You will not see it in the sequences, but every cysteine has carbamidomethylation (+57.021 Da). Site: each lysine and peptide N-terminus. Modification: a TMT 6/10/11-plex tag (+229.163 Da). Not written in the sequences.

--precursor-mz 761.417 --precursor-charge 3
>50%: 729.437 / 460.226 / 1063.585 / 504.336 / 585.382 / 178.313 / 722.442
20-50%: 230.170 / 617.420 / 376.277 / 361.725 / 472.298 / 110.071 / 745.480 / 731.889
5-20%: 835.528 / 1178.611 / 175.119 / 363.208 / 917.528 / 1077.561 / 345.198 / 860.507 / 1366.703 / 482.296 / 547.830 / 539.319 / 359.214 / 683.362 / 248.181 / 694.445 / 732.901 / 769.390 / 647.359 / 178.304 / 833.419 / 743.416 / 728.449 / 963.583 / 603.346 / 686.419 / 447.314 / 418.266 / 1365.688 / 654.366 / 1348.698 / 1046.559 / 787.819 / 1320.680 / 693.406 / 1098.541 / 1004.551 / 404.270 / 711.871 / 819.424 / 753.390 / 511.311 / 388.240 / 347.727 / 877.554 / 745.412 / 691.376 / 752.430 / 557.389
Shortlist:
- EILHIQGGQCGN(+0.98)QIGAK | very strong, 99%
PTMs: deamidation on N12; Chemical formula: C92[13C]8H166N26[15N]2O30S; Theoretical neutral mass: 2281.2254 Da; Share of listed intensity explained: 50%; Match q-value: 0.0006; Neutral mass: 2281.229 Da; Order taken from the database: none
Labelled peaks:
376.28: y1
447.31: y2
504.34: y3
617.42: y4
745.48: y5
860.51: y6
917.53: y7
1077.56: y8
359.21: b1
472.30: b2
585.38: b3
722.44: b4
361.73: b4^2+
835.53: b5
418.27: b5^2+
963.58: b6
482.30: b6^2+
539.32: b8^2+
603.35: b9^2+
683.36: b10^2+
711.87: b11^2+
769.39: b12^2+
833.42: b13^2+
728.45: y5-NH3
1348.70: b10-NH3
557.39: a3
694.45: a4
110.07: immonium H
230.17: whole tag

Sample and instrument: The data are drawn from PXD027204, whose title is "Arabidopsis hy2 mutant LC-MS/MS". The sample was obtained from Arabidopsis thaliana. Sample details: strain: Col-4; material: seedlings; genotype: wild type; medium: half-strength Murashige and Skoog, 1% sucrose, agar; fraction: 5. Digested with trypsin. Peptides were fragmented with HCD and the spectra were recorded on Orbitrap Fusion Lumos.